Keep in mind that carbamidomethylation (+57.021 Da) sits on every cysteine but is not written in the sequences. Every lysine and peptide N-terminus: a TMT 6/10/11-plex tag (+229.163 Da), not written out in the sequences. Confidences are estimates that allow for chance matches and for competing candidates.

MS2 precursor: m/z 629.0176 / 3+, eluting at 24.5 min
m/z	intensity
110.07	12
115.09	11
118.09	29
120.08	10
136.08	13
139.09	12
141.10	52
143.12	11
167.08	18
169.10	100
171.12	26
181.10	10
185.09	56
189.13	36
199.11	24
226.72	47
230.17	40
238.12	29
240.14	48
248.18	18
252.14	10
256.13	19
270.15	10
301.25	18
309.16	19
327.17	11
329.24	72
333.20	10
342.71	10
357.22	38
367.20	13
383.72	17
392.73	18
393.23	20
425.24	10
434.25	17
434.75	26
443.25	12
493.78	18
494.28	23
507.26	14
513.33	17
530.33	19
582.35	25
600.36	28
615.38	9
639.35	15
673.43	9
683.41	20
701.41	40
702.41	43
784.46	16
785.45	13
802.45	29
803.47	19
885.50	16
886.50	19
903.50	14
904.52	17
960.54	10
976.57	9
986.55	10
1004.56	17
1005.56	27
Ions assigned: 118.09 y1 +V, 189.13 y2 +A, 357.22 y4 +PA, 329.24 b1 +V, 513.33 b3 +PS, 600.36 b4 +S, 701.41 b5 +T, 802.45 b6 +T, 903.50 b7 +T, 1004.56 b8 +T, 171.12 y2-H2O, 582.35 b4-H2O, 683.41 b5-H2O, 784.46 b6-H2O, 885.50 b7-H2O, 986.55 b8-H2O, 301.25 a1, 976.57 a8, 238.12 internal-PAS-H2O, 240.14 internal-PAA, 252.14 internal-TPA-H2O, 256.13 internal-PAS, 270.15 internal-TPA, 327.17 internal-PASA, 367.20 internal-APTP, 230.17 whole tag, 785.45 b6-H2O 13C, 803.47 b6 13C
Best match: VPSSTTTTPASAPTPAAV
Confidence: firm
Formula: C79[13C]4H138N19[15N]O29
Precursor error: +14.1 ppm
Explained intensity: 46%
Bonds covered: 10 of 17
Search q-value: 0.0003
Order not fixed by the main ion series: P2-S3, P9-T14, P15-A16

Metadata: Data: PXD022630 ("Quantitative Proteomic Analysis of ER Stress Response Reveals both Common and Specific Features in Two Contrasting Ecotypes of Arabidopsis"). The specimen is from Arabidopsis thaliana. Conditions of this sample: material: whole seedlings. The digesting enzyme was trypsin. These are HCD spectra acquired on Q Exactive.